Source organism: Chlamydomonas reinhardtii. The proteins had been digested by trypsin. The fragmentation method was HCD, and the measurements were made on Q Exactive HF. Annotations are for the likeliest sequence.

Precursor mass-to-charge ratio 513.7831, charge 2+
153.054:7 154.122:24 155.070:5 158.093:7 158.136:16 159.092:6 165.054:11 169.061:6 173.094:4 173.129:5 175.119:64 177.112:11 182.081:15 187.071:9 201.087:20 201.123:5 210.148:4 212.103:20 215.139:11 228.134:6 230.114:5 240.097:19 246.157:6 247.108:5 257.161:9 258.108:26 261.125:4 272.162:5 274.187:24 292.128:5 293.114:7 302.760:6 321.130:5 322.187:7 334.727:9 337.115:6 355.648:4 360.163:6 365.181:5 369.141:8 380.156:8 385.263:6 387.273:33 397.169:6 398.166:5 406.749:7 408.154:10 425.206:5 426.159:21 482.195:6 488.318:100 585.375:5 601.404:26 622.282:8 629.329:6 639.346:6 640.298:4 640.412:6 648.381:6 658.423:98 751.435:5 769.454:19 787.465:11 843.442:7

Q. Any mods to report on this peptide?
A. Yes, the peptide carries cyclisation to pyroglutamate on the N-terminus.

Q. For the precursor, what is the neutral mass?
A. 1025.552 Da. Working: subtract the proton mass 1.00728 from the m/z, then multiply by 2.

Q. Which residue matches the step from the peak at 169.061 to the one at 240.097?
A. The residue mass of alanine (A) is 71.037, which matches the gap of 71.036.

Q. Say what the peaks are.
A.
158.093	y1-NH3
169.061	b2
173.094	int(AE-CO)
175.119	y1
187.071	int(EG)
201.087	int(AE)
212.103	a3
215.139	int(LT)
240.097	b3
257.161	y2-NH3
258.108	int(GAE)
272.162	int(GLT)
274.187	y2
369.141	b4
387.273	y3
398.166	a5
408.154	b5-H2O
426.159	b5
488.318	y4
601.404	y5
622.282	b7-H2O
640.298	b7
640.412	y6-H2O
658.423	y6
769.454	y7-H2O
787.465	y7

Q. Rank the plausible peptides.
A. [Gln->pyro-Glu]-QGAEGLTLVR (99%)

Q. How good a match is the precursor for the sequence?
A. Referenced to the computed m/z of 513.7826, the error is +1.1 ppm.

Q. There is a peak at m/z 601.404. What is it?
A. m/z 601.404 corresponds to y5, i.e. the last 5 residues (LTLVR), charge 1+.

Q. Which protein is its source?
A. Uncharacterized protein (CHLRE_08g367200v5, A0A2K3DGZ2), residues 780 to 789.

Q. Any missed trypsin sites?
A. None were missed.